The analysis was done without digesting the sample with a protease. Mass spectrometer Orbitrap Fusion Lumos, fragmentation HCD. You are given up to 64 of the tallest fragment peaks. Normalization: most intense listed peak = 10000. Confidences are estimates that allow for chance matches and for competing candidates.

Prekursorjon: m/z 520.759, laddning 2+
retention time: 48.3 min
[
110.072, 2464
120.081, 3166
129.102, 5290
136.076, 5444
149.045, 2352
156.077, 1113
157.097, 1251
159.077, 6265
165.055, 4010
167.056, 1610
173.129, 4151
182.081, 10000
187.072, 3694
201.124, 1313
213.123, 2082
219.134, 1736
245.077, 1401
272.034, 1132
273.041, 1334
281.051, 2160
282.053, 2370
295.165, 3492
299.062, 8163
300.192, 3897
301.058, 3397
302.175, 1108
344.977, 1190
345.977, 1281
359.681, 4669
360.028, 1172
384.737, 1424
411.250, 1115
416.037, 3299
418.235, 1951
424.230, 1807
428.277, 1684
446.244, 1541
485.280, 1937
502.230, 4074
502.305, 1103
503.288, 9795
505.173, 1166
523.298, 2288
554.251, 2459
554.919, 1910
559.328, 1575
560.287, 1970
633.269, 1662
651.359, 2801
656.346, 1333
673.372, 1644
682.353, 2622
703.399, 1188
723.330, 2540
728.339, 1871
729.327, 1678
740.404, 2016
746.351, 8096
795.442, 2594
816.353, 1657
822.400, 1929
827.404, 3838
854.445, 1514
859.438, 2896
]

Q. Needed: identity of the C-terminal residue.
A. Y (tyrosine).

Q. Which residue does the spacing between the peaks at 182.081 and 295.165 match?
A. The residue matching the gap of 113.084 is leucine or isoleucine (L/I), residue mass 113.084.

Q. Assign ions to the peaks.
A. imm Y = 136.076; a2 = 159.077; y1 = 182.081; b2 = 187.072; y2 = 295.165; int GM[+15.9949]KI = 446.244; int M[+15.9949]KIL = 502.305; b5 = 505.173; b6 = 633.269; b7-CH4SO = 682.353; b7-H2O = 728.339; b7-NH3 = 729.327; y6 = 740.404; b7 = 746.351; b8-CH4SO = 795.442; y7 = 854.445; b8 = 859.438

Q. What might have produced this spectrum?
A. DANGM[+15.9949]KILY (99%)

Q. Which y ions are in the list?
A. y1, y2, y6 and y7.

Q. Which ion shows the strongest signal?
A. The peak at m/z 182.081 comes from y1, that is, the last residue (Y), charge 1+.